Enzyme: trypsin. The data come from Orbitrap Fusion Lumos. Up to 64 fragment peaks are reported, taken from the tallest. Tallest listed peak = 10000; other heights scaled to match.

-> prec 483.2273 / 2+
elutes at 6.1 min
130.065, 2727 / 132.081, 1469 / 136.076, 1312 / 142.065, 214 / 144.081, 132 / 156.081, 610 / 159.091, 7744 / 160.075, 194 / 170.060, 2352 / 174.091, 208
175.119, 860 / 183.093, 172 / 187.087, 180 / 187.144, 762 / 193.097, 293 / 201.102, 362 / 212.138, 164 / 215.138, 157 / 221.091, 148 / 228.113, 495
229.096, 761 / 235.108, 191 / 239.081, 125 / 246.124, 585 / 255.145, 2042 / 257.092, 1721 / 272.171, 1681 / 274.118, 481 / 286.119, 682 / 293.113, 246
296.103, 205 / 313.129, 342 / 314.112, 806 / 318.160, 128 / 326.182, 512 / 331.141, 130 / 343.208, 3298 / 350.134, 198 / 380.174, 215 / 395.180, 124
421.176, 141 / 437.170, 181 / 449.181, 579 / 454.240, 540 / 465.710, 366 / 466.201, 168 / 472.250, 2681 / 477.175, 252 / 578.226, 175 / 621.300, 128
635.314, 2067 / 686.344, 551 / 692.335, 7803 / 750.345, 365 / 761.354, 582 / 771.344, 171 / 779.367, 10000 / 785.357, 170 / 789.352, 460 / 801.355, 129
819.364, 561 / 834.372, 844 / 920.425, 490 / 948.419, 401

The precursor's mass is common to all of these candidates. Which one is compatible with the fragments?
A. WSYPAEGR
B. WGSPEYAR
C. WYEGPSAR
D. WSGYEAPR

Candidate D.

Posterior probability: 0.99
Fragment matches:
136.076	Y immonium
159.091	W immonium
175.119	y1
193.097	int(GY-CO)
221.091	int(GY)
228.113	y4-NH3²⁺
246.124	a2
255.145	y2-NH3
272.171	y2
274.118	b2
293.113	int(YE)
313.129	b3-H2O
318.160	y5²⁺
326.182	y3-NH3
331.141	b3
343.208	y3
350.134	int(GYE)
454.240	y4-H2O
472.250	y4
635.314	y5
692.335	y6
761.354	y7-H2O
779.367	y7